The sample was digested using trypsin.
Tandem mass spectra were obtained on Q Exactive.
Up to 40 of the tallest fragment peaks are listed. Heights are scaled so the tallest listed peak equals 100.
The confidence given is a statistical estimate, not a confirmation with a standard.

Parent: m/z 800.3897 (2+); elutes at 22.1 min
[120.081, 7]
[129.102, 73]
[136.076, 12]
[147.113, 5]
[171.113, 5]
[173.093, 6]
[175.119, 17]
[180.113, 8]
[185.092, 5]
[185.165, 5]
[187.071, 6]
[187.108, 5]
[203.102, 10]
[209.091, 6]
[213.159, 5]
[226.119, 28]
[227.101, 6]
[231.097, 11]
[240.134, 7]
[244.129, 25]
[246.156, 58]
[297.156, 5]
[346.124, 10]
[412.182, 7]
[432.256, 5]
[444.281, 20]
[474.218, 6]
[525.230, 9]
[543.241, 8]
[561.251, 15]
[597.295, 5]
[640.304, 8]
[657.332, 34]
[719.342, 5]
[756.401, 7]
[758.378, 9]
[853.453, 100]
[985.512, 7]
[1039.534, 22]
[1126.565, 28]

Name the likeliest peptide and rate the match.
TEDKSWPVPQADAR
Estimated confidence: 99%

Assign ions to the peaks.
175.119 y1; 246.156 y2; 657.332 y6; 756.401 y7; 853.453 y8; 1039.534 y9; 1126.565 y10; 231.097 b2; 346.124 b3; 474.218 b4; 561.251 b5; 640.304 y6-NH3; 543.241 b5-H2O; 203.102 a2; 187.071 internal-AD; 226.119 internal-PQ; 244.129 internal-DK; 297.156 internal-PQA; 412.182 internal-PQAD

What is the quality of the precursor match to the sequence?
The m/z should be 800.3917 in theory, so the error is -2.5 ppm.